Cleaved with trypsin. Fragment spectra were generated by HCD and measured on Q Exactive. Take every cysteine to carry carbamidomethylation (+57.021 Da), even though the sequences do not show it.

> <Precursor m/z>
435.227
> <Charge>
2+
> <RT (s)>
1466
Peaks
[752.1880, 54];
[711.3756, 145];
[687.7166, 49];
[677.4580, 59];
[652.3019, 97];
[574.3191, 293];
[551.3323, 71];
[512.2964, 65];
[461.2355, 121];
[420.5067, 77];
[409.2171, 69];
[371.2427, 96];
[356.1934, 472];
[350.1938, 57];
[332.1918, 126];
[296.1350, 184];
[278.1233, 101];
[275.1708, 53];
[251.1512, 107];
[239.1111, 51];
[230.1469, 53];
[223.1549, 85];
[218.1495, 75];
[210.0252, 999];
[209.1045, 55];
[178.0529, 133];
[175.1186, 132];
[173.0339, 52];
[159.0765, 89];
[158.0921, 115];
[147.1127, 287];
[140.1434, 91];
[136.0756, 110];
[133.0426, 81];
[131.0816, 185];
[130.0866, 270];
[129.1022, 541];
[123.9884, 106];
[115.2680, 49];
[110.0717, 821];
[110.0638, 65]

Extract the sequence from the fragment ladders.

For the precursor at m/z 435.227 in charge state 2+, the neutral mass is 868.439 Da.

y ions read from the C-terminal end; the starting point is water plus a proton (19.018):
y1 147.1127: +128.0949 = K
y2 218.1495: +71.0368 = A
y3 275.1708: +57.0213 = G
y4 332.1918: +57.0210 = G
y5 461.2355: +129.0437 = E
y6 574.3191: +113.0836 = L/I
y7 711.3756: +137.0565 = H
What remains between the final y ion and the whole peptide (MH+)? 158.07 = a gap that could be A + S, or G + T

b ladder, starting at 1.007 for a proton, read from the N-terminus:
b2 159.0765: +158.0692 = a gap that could be A + S, or G + T
b3 296.1350: +137.0585 = H
b4 409.2171: +113.0821 = L/I
b(n) 652.3019: +243.0848 = a gap that could be D + Q, or E + N, or G + W
Remaining mass between the last b ion and MH+ - H2O: 199.13 = a gap that could be A + K

Partial sequence: <gap 158.0692>HLEGGAK. I and L are not distinguished.

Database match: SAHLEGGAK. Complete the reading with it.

158.0692 Da is SA, whose residues add up to 158.069.
Calculated mass 868.440 Da; observed 868.439 Da.

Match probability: 99%
Peak assignments: y1 147.1127, y2 218.1495, y3 275.1708, y4 332.1918, y5 461.2355, y6 574.3191, y7 711.3756, y7(2+) 356.1934, b2 159.0765, b3 296.1350, b4 409.2171, b7 652.3019, y1-18 129.1022, y1-17 130.0866, b3-18 278.1233, a2 131.0816, int. AH 209.1045, int. HL-28 223.1549, int. HL 251.1512, Imm-H 110.0717